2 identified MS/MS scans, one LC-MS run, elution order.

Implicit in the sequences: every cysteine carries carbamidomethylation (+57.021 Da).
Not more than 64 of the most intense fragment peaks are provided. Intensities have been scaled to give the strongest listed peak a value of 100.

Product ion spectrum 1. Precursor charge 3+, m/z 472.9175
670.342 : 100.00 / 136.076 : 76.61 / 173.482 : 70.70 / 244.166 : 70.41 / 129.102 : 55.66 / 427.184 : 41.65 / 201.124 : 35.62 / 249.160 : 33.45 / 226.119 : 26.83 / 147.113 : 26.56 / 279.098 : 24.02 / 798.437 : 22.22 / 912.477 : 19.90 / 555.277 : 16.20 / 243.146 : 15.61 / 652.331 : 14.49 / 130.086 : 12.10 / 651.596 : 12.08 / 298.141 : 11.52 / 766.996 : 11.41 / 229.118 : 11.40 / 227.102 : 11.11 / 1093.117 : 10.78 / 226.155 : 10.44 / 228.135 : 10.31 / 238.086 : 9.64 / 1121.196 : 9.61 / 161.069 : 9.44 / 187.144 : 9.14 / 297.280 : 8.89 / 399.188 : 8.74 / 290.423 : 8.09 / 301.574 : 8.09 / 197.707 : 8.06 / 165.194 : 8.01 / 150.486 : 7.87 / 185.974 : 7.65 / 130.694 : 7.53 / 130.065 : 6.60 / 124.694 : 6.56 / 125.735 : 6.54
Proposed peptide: IYDLNKPEAEPK
Reliability: 0.98
Chemical formula: C64H101N15O21; Monoisotopic mass: 1415.7296 Da; Precursor error: +0.7 ppm; Matched intensity: 70%; Backbone bonds with an ion: 6 of 11; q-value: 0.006; Species: Homo sapiens
Peaks accounted for:
y(1)-H2O+ 129.102
y(1)-NH3+ 130.086
immonium Y 136.076
y(1)+ 147.113
int(DL-CO) 201.124
y(2)-H2O+ 226.155
int(PE) 227.102
int(LN) 228.135
int(DL) 229.118
int(NK) 243.146
y(2)+ 244.166
a(2)+ 249.160
int(YD) 279.098
int(PEA) 298.141
int(PEAE) 427.184
y(5)-H2O+ 555.277
y(11)++ 652.331
y(6)+ 670.342
y(7)+ 798.437
y(8)+ 912.477

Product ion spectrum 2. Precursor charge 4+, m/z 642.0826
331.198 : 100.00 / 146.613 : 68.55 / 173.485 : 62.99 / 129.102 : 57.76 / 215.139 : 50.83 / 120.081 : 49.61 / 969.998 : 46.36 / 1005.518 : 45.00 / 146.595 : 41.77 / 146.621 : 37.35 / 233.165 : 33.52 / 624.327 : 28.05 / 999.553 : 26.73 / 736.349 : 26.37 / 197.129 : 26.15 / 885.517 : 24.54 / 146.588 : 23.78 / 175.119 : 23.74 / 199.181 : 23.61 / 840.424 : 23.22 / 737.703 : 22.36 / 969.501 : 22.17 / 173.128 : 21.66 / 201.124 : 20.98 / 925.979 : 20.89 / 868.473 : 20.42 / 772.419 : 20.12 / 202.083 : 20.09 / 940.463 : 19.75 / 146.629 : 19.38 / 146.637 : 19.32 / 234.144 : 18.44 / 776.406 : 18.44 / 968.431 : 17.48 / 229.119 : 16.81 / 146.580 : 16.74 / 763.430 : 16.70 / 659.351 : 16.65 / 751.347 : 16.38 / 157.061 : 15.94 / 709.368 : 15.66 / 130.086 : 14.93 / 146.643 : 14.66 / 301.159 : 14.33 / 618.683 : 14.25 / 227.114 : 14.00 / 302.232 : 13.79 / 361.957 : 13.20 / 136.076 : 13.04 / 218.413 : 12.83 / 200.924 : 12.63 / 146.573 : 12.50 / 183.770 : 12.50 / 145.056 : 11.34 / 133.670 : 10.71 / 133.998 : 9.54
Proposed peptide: ELISNASDALDKIRYESLTDPSK
Reliability: 0.90
Chemical formula: C110H181N29O41; Monoisotopic mass: 2564.2970 Da; Precursor error: +1.7 ppm; Matched intensity: 27%; Backbone bonds with an ion: 6 of 22; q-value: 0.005
Peaks accounted for:
y(1)-H2O+ 129.102
y(1)-NH3+ 130.086
immonium Y 136.076
a(2)+ 215.139
y(2)+ 234.144
y(3)+ 331.198
y(13)++ 776.406
y(15)++ 868.473
y(16)++ 925.979
y(17)++ 969.501
y(17)++ isotope 969.998

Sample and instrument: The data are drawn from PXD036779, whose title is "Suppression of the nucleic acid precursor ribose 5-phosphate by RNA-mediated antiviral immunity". This one is from Homo sapiens. The study asks how the antiviral kinase PKR changes host glucose metabolism, and proposes that it phosphorylates and inhibits ribose 5-phosphate isomerase A (RPIA). In this proteomics part, split-Venus-tagged RPIA was co-expressed in PKR-suppressed HEK293 cells with either wild-type PKR or kinase-dead PKR (K296R). Complexes were captured by GFP-Trap to map phosphorylated residues. GFP-Trap capture from RIPA lysates; TCEP/CAA reduction-alkylation, trypsin digestion; nanoLC on Acclaim PepMap C18 (50 cm), 98 min gradient; Orbitrap Fusion Tribrid, DDA; Byonic search for phosphosites. Recorded for this sample: strain: HEK293 (PKR suppressed); material: cells; time: 48 h after transfection; extract: GFP-Trap pull-down, tryptic digest. Proteins were subjected to digestion with trypsin. Tandem mass spectra were obtained on Orbitrap Fusion.